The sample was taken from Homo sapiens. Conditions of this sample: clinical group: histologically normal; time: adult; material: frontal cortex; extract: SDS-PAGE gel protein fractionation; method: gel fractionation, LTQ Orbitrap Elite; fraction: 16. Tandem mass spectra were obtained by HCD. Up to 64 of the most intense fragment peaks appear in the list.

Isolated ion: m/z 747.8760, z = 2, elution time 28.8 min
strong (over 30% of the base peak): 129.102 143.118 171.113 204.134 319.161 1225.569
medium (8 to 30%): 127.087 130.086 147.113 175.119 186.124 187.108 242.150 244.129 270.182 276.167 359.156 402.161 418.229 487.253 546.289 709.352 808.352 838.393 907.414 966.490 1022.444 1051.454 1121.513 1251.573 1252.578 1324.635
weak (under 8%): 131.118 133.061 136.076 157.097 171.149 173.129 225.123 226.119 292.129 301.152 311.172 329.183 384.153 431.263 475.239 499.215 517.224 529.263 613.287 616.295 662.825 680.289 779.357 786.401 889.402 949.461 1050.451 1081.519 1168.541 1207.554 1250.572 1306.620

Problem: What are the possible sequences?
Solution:
  AVVGSDKEYQVN(+0.98)GK (prob. 99%)

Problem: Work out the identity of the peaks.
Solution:
147.113  y1+
204.134  y2+
319.161  y3+
418.229  y4+
546.289  y5+
709.352  y6+
838.393  y7+
966.490  y8+
1081.519  y9+
1168.541  y10+
1225.569  y11+
613.287  y11++
1324.635  y12+
662.825  y12++
171.113  b2+
270.182  b3+
529.263  b6+
329.183  b7++
786.401  b8+
949.461  b9+
475.239  b9++
129.102  y1-H2O+
130.086  y1-NH3+
186.124  y2-H2O+
187.108  y2-NH3+
301.152  y3-H2O+
1207.554  y11-H2O+
1306.620  y12-H2O+
143.118  a2+
157.097  internal-VG
244.129  internal-DK
292.129  internal-YQ
359.156  internal-VGSD
136.076  immonium Y

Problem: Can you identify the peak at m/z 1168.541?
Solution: mz=1168.541; ion=y10+; description=the last 10 residues (SDKEYQVNGK), charge 1+

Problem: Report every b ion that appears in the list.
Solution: b2, b3, b6, b7, b8 and b9.

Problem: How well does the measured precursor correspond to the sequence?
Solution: Computed m/z 747.8754, giving +0.8 ppm error.

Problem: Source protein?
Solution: Neuronal-specific septin-3 (SEPTIN3, Q9UH03), residues 262 to 275.